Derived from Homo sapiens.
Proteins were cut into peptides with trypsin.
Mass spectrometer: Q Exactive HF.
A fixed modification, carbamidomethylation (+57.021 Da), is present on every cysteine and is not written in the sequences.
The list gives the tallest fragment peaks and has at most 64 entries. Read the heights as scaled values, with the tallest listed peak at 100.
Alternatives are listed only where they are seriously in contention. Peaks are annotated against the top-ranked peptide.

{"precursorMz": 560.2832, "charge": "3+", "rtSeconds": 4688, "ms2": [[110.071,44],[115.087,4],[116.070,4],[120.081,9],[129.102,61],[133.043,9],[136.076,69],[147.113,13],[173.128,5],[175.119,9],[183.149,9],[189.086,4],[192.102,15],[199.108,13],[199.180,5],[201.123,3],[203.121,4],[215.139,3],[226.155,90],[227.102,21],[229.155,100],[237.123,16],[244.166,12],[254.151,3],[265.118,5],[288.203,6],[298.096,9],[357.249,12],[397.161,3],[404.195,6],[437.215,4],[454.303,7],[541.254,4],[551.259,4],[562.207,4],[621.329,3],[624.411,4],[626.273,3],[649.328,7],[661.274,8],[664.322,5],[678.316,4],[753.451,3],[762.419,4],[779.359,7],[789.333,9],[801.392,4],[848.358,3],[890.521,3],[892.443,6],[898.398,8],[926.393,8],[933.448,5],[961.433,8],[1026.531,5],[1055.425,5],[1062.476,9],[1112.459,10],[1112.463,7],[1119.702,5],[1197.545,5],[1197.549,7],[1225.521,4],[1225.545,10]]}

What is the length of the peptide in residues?
Its length is 14 residues.

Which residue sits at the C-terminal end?
L/I, leucine or isoleucine.

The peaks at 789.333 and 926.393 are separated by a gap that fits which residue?
A gap of 137.060 fits histidine (H), residue mass 137.059.

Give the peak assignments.
110.07: imm(H), 133.04: imm(C(cam)), 136.08: imm(Y), 226.16: internal PK, 229.16: y2, 237.12: a2, 265.12: b2, 298.10: internal CH, 357.25: y3, 437.22: internal HEGL, 454.30: y4, 562.21: b4, 624.41: y6, 661.27: b5, 753.45: y7, 789.33: b6, 898.40: a7, 926.39: b7, 1112.46: b9, 1197.55: a10, 1225.55: b10

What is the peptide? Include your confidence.
YTCHVQHEGLPKPL, firm

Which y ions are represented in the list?
y2, y3, y4, y6 and y7.

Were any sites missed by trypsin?
Zero.